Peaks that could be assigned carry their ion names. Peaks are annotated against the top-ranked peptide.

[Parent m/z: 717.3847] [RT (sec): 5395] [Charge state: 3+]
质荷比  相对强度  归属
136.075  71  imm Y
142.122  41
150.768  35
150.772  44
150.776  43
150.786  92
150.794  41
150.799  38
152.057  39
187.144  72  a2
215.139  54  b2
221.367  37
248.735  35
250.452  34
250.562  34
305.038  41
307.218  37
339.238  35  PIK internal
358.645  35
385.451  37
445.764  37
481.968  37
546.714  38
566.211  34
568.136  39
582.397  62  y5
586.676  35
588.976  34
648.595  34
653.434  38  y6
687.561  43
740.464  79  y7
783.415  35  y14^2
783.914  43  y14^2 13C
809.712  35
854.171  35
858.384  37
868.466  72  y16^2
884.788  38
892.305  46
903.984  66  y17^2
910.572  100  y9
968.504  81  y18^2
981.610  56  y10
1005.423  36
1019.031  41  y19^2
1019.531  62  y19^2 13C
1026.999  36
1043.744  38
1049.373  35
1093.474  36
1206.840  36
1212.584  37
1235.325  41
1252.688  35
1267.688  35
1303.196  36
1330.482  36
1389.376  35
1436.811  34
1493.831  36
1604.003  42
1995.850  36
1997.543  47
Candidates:
1. ITEAGIEYEYAGLSAPIKPK: 0.99
Monoisotopic mass: 2149.1307 Da
Error: +0.7 ppm
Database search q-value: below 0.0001
Protein: Uncharacterized protein (CHLRE_08g368500v5, A8J450)
Species: Chlamydomonas reinhardtii
Neutral mass: 2149.132 Da

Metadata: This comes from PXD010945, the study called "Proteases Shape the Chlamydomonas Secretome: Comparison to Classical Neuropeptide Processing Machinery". organism=Chlamydomonas reinhardtii. Sample details: material: soluble secretome of mating gametes; extract: SDS-PAGE gel slice, tryptic digest. Proteins were digested with trypsin. Mass spectrometer used: Orbitrap Fusion.